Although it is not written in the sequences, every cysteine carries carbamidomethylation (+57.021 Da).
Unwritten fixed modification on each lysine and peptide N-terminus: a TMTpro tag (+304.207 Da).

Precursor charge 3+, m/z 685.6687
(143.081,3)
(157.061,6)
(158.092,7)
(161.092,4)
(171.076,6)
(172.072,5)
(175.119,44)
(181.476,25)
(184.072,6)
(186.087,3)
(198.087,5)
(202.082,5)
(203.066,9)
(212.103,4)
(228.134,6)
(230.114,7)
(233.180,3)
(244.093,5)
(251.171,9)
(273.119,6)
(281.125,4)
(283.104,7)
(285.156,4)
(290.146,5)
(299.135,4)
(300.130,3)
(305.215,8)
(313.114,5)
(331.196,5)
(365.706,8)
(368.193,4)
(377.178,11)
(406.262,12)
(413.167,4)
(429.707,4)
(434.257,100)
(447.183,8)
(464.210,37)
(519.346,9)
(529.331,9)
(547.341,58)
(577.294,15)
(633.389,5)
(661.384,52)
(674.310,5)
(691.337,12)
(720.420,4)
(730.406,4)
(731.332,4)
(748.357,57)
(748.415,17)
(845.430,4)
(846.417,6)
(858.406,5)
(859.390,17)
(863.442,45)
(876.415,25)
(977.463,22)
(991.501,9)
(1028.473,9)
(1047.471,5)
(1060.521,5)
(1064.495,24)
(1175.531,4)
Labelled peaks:
434.257 b_1
547.341 b_2
748.357 y_7
661.384 b_3
863.442 b_5
175.119 y_1
464.210 y_4
876.415 y_8
1064.495 y_10
977.463 y_9
748.415 b_4
859.390 y_8-NH3
577.294 y_5
406.262 a_1
691.337 y_6
377.178 y_3
991.501 b_6
519.346 a_2
529.331 b_2-H2O
203.066 int(SD)
305.215 tag ion
447.183 y_4-NH3
158.092 y_1-NH3
230.114 int(TQ)
228.134 int(IN)
846.417 b_5-NH3
273.119 y_2-NH3
184.072 int(NS-H2O)
202.082 int(NS)
633.389 a_3
172.072 int(GN)
1047.471 y_10-NH3
674.310 y_6-NH3
244.093 int(DQ)
858.406 y_8-H2O
1060.521 b_7-H2O
290.146 y_2
731.332 y_7-NH3
845.430 b_5-H2O
1175.531 y_11-NH3
720.420 a_4
730.406 b_4-H2O
429.707 y_8-H2O++
212.103 int(TQ-H2O)
285.156 int(GNI)
300.130 int(QGN)
186.087 int(QG)
Candidate: EINSDQSTQGNISSDR
ID confidence: 0.99
Mods: only the fixed ones
Calculated mass: 2053.9837 Da
Error: +0.3 ppm
Matched intensity: 87%
Backbone bonds with an ion: 15 of 15
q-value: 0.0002
Precursor neutral mass: 2053.984 Da
Residues the ladder does not order: none

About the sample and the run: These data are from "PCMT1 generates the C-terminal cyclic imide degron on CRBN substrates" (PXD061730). Organisms in this study: Homo sapiens and Mus musculus. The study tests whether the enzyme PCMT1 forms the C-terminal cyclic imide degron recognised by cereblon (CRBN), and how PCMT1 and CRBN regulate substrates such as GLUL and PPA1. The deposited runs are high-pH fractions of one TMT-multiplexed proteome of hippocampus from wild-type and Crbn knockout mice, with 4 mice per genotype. Sample conditions: run type: fraction series; material: hippocampus; tmt channels: wild type and Crbn knockout mice (4 each); fraction: 4. Proteolytic enzyme: trypsin. Setup: Orbitrap Eclipse, HCD.